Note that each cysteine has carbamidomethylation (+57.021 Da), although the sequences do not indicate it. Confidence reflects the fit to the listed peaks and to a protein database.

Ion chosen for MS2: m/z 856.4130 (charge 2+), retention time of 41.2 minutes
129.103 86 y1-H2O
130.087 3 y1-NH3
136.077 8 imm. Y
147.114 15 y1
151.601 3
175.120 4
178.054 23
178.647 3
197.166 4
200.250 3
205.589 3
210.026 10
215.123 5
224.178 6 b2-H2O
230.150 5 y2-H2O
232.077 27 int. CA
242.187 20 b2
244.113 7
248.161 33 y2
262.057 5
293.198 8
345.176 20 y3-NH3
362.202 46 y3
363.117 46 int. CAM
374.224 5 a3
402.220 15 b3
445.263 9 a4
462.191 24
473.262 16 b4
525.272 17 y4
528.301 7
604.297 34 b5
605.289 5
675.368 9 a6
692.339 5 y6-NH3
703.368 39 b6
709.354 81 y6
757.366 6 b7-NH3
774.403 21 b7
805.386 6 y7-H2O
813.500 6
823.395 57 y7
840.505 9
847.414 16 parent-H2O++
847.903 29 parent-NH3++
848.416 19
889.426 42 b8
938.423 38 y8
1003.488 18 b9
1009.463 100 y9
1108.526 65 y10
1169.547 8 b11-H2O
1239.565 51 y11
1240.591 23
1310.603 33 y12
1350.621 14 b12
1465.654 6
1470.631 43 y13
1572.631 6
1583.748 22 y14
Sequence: KLCAMVADNPSYNTK (99%)
Modifications: only the fixed ones
Chemical formula: C72H118N20O24S2
Calculated monoisotopic mass: 1710.8069 Da
Precursor mass error: +2.6 ppm
Matched intensity: 86%
Cleavages seen: 13 of 14
Protein match: DNA ligase 3 (LIG3, P49916)
Residues: 268-282
Protein's organism: Homo sapiens

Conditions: Source species: Homo sapiens. For digestion, trypsin was used. Spectra were acquired by HCD fragmentation.